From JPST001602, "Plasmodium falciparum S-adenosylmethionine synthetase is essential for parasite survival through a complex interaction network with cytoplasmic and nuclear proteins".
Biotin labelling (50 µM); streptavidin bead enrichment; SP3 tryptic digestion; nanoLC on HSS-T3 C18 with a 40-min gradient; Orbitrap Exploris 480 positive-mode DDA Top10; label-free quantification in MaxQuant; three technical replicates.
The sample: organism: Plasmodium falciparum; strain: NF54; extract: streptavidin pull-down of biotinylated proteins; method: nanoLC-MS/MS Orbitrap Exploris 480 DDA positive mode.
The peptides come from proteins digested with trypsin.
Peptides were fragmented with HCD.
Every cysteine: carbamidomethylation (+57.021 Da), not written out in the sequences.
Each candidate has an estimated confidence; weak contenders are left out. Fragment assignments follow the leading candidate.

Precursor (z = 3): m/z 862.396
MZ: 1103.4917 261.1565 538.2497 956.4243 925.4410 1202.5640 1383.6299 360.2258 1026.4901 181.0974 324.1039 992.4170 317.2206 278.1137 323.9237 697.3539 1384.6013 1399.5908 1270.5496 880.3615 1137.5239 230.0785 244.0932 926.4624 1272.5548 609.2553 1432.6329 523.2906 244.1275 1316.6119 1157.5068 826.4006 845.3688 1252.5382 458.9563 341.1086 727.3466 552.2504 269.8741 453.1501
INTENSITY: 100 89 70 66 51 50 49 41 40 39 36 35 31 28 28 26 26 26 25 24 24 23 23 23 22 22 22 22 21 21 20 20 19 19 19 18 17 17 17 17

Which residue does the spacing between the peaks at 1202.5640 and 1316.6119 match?
Observed difference: 114.0479. Matching residue: asparagine (N). Residue mass: 114.0429.

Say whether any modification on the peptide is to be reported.
No, none to report.

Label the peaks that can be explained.
261.1565 y2
360.2258 y3
523.2906 y4
697.3539 y6
925.4410 y8
1026.4901 y9
1383.6299 y12
278.1137 b2
956.4243 b8
1103.4917 b9
552.2504 b9 2+
1202.5640 b10
1316.6119 b11
244.1275 y2-NH3
1137.5239 y10-NH3
1252.5382 y11-NH3
230.0785 int(DN)
244.0932 int(DQ)

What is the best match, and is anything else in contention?
YNVNHVDNFVNDQTNNSSYVNK
Match confidence: confident, 99%
Competing matches: none

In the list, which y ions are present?
y2, y3, y4, y6, y8, y9 and y12.

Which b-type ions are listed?
b2, b8, b9, b10 and b11.

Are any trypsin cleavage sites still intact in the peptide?
The peptide contains none.

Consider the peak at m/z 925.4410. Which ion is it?
m/z 925.4410 = y8; the last 8 residues (NNSSYVNK), charge 1+.